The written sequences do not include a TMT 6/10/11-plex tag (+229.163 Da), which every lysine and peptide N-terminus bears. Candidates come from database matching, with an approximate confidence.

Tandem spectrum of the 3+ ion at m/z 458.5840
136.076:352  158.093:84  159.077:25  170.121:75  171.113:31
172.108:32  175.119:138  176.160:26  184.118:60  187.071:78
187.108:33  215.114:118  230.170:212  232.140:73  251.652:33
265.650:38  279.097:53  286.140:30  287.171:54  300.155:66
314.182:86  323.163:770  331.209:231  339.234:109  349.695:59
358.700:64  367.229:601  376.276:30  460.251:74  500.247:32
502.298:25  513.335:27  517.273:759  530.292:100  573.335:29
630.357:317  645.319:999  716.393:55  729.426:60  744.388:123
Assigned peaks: Imm-Y = 136.076 | y1-NH3 = 158.093 | int. GE-CO = 159.077 | int. LG = 171.113 | y1 = 175.119 | b1++ = 184.118 | int. GE = 187.071 | y2-NH3 = 215.114 | intact tag = 230.170 | y2 = 232.140 | b2++ = 265.650 | int. YD = 279.097 | int. GEV = 286.140 | int. LGE = 300.155 | y3-NH3 = 314.182 | b3++ = 323.163 | y3 = 331.209 | a1 = 339.234 | b1 = 367.229 | y4 = 460.251 | y5-NH3 = 500.247 | a2 = 502.298 | y5 = 517.273 | b2 = 530.292 | y6 = 630.357 | b3 = 645.319 | a4 = 716.393 | y7 = 729.426 | b4 = 744.388
Match: HYDVLGEVGR - confident
Formula: C58[13C]4H97N16[15N]O18
Precursor error: -0.0 ppm
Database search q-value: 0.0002
From protein: Spaghetti-squash activator, isoform C (sqa, A1Z7Y7)
Residues: 33-42
Species: Drosophila melanogaster
Precursor neutral mass: 1372.730 Da
Residues whose order the peaks leave open: none

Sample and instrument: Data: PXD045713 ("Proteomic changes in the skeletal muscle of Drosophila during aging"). The sample material stems from Drosophila melanogaster. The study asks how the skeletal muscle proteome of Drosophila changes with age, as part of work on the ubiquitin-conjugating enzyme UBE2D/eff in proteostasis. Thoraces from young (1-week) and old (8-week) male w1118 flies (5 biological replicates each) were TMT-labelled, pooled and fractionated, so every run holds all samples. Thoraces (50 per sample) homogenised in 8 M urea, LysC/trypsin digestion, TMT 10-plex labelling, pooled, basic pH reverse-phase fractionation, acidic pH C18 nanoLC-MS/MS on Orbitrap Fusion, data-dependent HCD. Experimental condition: run type: fraction series; strain: w1118; material: thorax (skeletal muscle), male; mixed conditions: age 1 week and 8 weeks; fraction: 14. Protease: trypsin. MS instrument: Orbitrap Fusion | fragmentation: HCD.